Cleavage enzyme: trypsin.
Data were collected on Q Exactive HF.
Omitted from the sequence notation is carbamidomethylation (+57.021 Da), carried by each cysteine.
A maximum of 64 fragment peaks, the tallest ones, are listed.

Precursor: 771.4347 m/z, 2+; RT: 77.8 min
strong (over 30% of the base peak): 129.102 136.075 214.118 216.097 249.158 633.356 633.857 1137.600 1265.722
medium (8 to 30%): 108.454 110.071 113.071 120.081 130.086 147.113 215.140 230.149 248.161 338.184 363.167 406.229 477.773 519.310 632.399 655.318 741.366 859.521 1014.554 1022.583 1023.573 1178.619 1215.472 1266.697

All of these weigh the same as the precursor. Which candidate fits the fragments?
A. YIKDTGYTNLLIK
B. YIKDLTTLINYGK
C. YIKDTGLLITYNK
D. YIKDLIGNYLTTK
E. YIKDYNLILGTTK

Answer: E

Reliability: 0.99
Annotated peaks: 129.10 = y1-H2O | 130.09 = y1-NH3 | 136.08 = immonium Y | 147.11 = y1 | 230.15 = y2-H2O | 248.16 = y2 | 249.16 = a2 | 406.23 = y4 | 519.31 = y5 | 632.40 = y6 | 633.36 = y11++ | 633.86 = y11++ 13C | 859.52 = y8 | 1022.58 = y9 | 1137.60 = y10 | 1265.72 = y11